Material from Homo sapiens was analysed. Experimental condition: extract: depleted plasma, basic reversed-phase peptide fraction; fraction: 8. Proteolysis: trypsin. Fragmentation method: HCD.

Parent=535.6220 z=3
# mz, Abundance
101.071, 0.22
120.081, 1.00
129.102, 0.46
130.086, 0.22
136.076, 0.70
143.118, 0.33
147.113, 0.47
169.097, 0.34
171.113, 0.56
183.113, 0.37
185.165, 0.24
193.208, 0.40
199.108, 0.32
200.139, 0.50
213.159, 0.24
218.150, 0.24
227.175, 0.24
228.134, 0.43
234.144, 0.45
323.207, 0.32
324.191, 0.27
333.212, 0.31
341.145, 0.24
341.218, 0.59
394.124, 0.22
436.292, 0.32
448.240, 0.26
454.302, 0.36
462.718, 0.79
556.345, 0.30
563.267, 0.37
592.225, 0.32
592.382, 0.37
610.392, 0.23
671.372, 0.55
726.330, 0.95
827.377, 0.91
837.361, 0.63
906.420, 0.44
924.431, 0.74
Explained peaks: y1 at 147.113, y2 at 234.144, y3 at 333.212, y4 at 448.240, y5 at 563.267, y6 at 726.330, y7 at 827.377, y8 at 924.431, y8^2+ at 462.718, b2 at 228.134, b3 at 341.218, b4 at 454.302, b6 at 610.392, y1-18 at 129.102, y1-17 at 130.086, y8-18 at 906.420, b3-18 at 323.207, b3-17 at 324.191, b4-18 at 436.292, b6-18 at 592.382, a1 at 101.071, a2 at 200.139, internal AP at 169.097, internal PT-28 at 171.113, internal VL-28 at 185.165, internal PT at 199.108, internal VL at 213.159, internal LL at 227.175, internal YDD at 394.124, internal PTYDD at 592.225, imm(Y) at 136.076
Best match: QVLLVGAPTYDDVSK, 99%
Mods: none | Formula: C72H117N17O24 | Theoretical neutral mass: 1603.8457 Da | Precursor mass error: -1.0 ppm | Cleavages seen: 12 of 14 | Protein match: Phosphatidylinositol-glycan-specific phospholipase D (GPLD1, P80108) | Neutral mass: 1603.844 Da | Order not shown by the fragments: Q1-V2, V5-G6